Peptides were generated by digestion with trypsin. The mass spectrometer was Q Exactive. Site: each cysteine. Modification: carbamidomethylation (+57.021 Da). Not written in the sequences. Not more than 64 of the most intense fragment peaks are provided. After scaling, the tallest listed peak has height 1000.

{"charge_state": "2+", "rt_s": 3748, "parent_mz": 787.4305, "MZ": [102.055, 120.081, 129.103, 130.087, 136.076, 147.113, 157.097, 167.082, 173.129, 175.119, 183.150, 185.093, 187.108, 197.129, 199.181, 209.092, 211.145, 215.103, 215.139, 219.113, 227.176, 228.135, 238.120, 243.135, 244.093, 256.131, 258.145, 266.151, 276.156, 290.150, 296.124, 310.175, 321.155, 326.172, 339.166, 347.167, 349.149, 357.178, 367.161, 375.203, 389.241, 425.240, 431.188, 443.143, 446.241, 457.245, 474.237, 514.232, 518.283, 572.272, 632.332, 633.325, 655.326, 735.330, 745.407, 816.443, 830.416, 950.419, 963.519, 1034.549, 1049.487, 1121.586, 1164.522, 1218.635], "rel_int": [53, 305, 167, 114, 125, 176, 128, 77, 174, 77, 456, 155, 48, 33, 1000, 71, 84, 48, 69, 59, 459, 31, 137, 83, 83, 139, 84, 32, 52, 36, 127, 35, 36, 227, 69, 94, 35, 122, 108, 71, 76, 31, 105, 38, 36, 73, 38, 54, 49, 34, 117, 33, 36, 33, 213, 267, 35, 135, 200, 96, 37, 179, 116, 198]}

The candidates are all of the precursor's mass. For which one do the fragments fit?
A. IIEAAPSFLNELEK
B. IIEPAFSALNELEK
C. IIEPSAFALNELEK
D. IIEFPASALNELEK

Choice C (IIEPSAFALNELEK).

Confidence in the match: 99%
Marked peaks: 199.181 (a2); 227.176 (b2); 120.081 (immonium F); 816.443 (y7); 745.407 (y6); 963.519 (y8); 1218.635 (y11); 1121.586 (y10); 147.113 (y1); 129.103 (y1-H2O); 185.093 (int PS); 256.131 (int PSA); 238.120 (int PSA-H2O); 157.097 (int PS-CO); 357.178 (int LNE); 632.332 (y5); 130.087 (y1-NH3); 1034.549 (y9); 258.145 (y2-H2O); 243.135 (int IE); 244.093 (int NE); 167.082 (int PS-H2O); 389.241 (y3); 215.139 (int IE-CO); 339.166 (int LNE-H2O); 219.113 (int AF); 102.055 (immonium E); 276.156 (y2); 518.283 (y4); 474.237 (int PSAFA); 290.150 (int AFA); 446.241 (int FALN); 228.135 (int LN)